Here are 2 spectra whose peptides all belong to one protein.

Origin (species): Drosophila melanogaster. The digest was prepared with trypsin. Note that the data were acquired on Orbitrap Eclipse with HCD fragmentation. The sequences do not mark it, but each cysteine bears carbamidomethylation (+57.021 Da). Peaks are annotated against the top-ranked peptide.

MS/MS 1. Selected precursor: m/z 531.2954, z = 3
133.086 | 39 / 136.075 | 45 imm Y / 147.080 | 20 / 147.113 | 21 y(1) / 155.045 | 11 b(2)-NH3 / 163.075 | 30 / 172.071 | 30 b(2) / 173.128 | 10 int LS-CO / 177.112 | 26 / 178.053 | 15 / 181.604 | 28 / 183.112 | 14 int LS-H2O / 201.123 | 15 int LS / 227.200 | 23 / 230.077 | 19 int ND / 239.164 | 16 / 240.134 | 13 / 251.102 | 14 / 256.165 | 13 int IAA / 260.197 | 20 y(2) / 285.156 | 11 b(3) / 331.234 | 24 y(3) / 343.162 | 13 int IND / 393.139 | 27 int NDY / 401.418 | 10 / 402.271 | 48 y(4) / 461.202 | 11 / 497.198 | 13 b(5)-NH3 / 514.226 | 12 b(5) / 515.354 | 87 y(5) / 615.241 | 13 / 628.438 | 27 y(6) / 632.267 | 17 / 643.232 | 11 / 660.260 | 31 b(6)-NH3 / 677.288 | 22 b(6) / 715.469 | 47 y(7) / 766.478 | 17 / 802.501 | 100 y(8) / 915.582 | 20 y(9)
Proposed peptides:
* GNINDYLSSLIAALK (prob. 99%)

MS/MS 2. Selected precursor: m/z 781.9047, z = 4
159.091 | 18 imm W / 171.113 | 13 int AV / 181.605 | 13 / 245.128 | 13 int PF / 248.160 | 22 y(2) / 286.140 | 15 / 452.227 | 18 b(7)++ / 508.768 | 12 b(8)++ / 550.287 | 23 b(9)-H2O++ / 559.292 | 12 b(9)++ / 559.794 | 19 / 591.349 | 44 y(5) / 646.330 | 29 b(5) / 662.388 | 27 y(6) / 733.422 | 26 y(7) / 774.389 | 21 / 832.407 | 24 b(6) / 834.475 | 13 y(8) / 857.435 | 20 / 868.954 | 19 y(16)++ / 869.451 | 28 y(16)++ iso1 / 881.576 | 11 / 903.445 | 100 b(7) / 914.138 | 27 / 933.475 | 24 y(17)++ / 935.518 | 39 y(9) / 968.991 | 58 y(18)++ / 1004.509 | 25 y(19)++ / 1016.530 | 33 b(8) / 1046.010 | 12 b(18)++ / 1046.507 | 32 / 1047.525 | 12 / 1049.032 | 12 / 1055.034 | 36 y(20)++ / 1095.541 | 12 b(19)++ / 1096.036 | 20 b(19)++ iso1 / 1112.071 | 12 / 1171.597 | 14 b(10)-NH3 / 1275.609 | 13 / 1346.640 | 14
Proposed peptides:
* NRVFEWALTAAEDCVTRAVTTAAPFVTK (prob. 99%)

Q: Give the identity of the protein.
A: Lipid storage droplets surface-binding protein 2 (Lsd-2, Q9VXY7).

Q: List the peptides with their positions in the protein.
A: NRVFEWALTAAEDCVTRAVTTAAPFVTK (67-94), GNINDYLSSLIAALK (269-283).

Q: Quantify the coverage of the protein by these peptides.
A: The peptides include 43 of the 352 residues of the protein (12%).